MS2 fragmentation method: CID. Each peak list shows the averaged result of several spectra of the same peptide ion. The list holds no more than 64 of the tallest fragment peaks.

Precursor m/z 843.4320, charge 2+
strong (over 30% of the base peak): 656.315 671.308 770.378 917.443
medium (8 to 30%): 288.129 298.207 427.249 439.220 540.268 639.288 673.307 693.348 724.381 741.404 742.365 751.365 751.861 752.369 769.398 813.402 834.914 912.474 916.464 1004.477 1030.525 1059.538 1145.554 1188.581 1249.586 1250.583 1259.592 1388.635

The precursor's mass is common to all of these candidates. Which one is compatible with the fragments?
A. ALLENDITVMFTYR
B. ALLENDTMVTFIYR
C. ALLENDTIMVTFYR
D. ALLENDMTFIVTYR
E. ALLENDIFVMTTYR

Which one? E, ALLENDIFVMTTYR. The counts of b and y ions that match are 11 for A, 8 for B, 8 for C, 9 for D and 15 for E.

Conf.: near certain, 99%
Peak assignments: 917.443 y7, 770.378 y6, 671.308 y5, 656.315 b6, 540.268 y4, 1259.592 y10, 1030.525 y8, 1145.554 y9, 752.369 b7-NH3, 639.288 b6-NH3, 427.249 b4, 834.914 precursor-NH3(2+), 769.398 b7, 751.861 y12(2+) 13C, 751.365 y12(2+), 439.220 y3, 298.207 b3, 1388.635 y11, 916.464 b8, 741.404 a7